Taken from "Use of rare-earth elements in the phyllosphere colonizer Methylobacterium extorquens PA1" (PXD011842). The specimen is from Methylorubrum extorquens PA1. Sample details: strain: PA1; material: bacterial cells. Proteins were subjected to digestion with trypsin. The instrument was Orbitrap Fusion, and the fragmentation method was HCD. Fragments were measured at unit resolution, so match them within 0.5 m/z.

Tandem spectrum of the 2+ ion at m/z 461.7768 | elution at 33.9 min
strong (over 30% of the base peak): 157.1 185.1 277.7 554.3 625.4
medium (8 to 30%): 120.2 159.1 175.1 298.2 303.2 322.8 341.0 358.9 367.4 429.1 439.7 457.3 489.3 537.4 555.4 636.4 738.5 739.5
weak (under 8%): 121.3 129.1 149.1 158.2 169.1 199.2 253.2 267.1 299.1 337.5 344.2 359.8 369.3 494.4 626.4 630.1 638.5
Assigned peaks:
mz,ion
175.1,y(1) +R
457.3,y(4) +PQG
554.3,y(5) +P
277.7,y(5)++
625.4,y(6) +A
738.5,y(7) +I
185.1,b(2) +AL
298.2,b(3) +I
369.3,b(4) +A
157.1,a(2)
555.4,y(5) 13C
626.4,y(6) 13C
739.5,y(7) 13C
Candidate: ALIAPPQGR [very high]
Chemical formula: C41H71N13O11; Theoretical neutral mass: 921.5396 Da; Error: -0.6 ppm; Share of listed intensity explained: 61%; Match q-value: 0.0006; Precursor neutral mass: 921.539 Da; Order not fixed by the main ion series: A1-L2, P6-G8